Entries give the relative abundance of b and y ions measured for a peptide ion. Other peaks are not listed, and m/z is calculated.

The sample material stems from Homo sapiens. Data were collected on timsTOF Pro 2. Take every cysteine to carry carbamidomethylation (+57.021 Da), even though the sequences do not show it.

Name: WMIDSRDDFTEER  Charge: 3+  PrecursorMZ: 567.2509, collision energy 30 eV
304.162 | 588 [y2] / 433.204 | 354 [y3] / 534.241 | 593 [y8^2]
534.252 | 541 [y4] / 546.238 | 234 [b4] / 577.757 | 473 [y9^2]
635.271 | 484 [y10^2] / 681.320 | 333 [y5] / 691.813 | 978 [y11^2]
757.333 | 999 [y12^2] / 796.347 | 140 [y6] / 911.374 | 187 [y7]

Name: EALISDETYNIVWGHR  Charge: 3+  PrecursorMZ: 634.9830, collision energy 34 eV
312.178 | 688 [y2] / 314.171 | 409 [b3] / 369.199 | 389 [y3]
555.279 | 266 [y4] / 573.296 | 733 [y9^2] / 629.314 | 830 [b6]
654.347 | 999 [y5] / 738.847 | 720 [y12^2] / 758.357 | 629 [b7]
767.431 | 344 [y6] / 795.389 | 902 [y13^2] / 851.931 | 584 [y14^2]
881.474 | 720 [y7] / 1022.468 | 383 [b9] / 1044.537 | 357 [y8]
1145.585 | 71 [y9] / 1274.628 | 182 [y10] / 1476.687 | 383 [y12]

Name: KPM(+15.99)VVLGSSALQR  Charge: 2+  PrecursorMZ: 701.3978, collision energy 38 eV
303.178 | 671 [y2] / 416.262 | 536 [y3] / 487.299 | 400 [y4]
571.327 | 943 [b5] / 574.331 | 671 [y5] / 661.363 | 384 [y6]
684.411 | 216 [b6] / 718.384 | 999 [y7] / 831.468 | 480 [y8]
930.537 | 144 [y9] / 986.534 | 232 [b10] / 1029.605 | 471 [y10]
1176.641 | 623 [y11] / 1227.677 | 456 [b12] / 1273.693 | 416 [y12]

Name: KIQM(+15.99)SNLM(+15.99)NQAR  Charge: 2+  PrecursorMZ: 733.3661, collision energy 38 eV
488.258 | 447 [y4] / 517.280 | 749 [b4] / 635.293 | 329 [y5]
748.377 | 986 [y6] / 831.439 | 381 [b7] / 862.420 | 289 [y7]
949.452 | 539 [y8] / 1096.487 | 315 [y9] / 1224.546 | 710 [y10]
1291.613 | 999 [b11] / 1337.630 | 500 [y11]

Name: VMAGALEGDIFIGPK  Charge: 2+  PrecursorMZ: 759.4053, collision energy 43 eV
231.116 | 554 [b2] / 244.166 | 390 [y2] / 301.187 | 523 [y3]
302.153 | 671 [b3] / 359.175 | 624 [b4] / 414.271 | 671 [y4]
430.212 | 367 [b5] / 543.296 | 601 [b6] / 561.340 | 398 [y5]
672.339 | 726 [b7] / 674.424 | 414 [y6] / 729.360 | 476 [b8]
789.451 | 663 [y7] / 846.472 | 937 [y8] / 975.515 | 968 [y9]
1088.599 | 718 [y10] / 1104.539 | 421 [b11] / 1159.636 | 468 [y11]
1216.657 | 999 [y12] / 1217.623 | 320 [b12] / 1287.694 | 281 [y13]

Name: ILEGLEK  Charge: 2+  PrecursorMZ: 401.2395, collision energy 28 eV
276.155 | 308 [y2] / 389.239 | 394 [y3] / 446.261 | 497 [y4]
575.304 | 999 [y5] / 688.388 | 842 [y6]

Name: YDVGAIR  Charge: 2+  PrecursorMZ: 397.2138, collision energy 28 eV
279.098 | 352 [b2] / 288.203 | 999 [y2] / 359.240 | 421 [y3]
416.262 | 521 [y4] / 506.225 | 515 [b5] / 515.330 | 899 [y5]
630.357 | 842 [y6]

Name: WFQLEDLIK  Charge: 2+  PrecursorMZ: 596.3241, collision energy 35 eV
334.155 | 108 [b2] / 373.281 | 474 [y3] / 462.214 | 377 [b3]
488.308 | 314 [y4] / 617.350 | 51 [y5] / 730.435 | 999 [y6]
858.493 | 411 [y7] / 932.451 | 280 [b7] / 1005.562 | 280 [y8]

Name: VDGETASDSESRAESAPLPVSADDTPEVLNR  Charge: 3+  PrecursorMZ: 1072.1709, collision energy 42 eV
289.162 | 999 [y2] / 501.314 | 292 [y4] / 727.410 | 153 [y6]
901.906 | 685 [b18^2] / 999.966 | 759 [b20^2] / 1043.482 | 539 [b21^2]
1129.548 | 394 [y10]

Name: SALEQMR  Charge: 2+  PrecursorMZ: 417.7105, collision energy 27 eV
272.160 | 393 [b3] / 306.159 | 472 [y2] / 434.218 | 333 [y3]
563.261 | 541 [y4] / 676.345 | 999 [y5] / 747.382 | 375 [y6]

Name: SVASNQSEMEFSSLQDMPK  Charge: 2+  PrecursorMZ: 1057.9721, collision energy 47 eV
244.166 | 924 [y2] / 375.206 | 819 [y3] / 459.220 | 999 [b5]
490.233 | 553 [y4] / 587.278 | 531 [b6] / 618.292 | 617 [y5]
674.310 | 383 [b7] / 731.376 | 861 [y6] / 818.408 | 829 [y7]
905.440 | 489 [y8] / 934.393 | 691 [b9] / 1052.508 | 595 [y9]
1063.436 | 839 [b10] / 1181.551 | 648 [y10] / 1210.505 | 489 [b11]
1297.536 | 393 [b12] / 1312.591 | 510 [y11] / 1528.666 | 542 [y13]

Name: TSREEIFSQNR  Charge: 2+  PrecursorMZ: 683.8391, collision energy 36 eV
345.188 | 659 [b3] / 474.231 | 999 [b4] / 504.252 | 786 [y4]
651.321 | 417 [y5] / 764.405 | 417 [y6] / 863.426 | 669 [b7]
893.448 | 213 [y7] / 950.458 | 611 [b8] / 1192.559 | 427 [b10]

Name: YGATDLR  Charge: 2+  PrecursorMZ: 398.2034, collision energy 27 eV
221.092 | 443 [b2] / 288.203 | 289 [y2] / 393.177 | 241 [b4]
403.230 | 245 [y3] / 504.278 | 271 [y4] / 575.315 | 340 [y5]
632.336 | 999 [y6]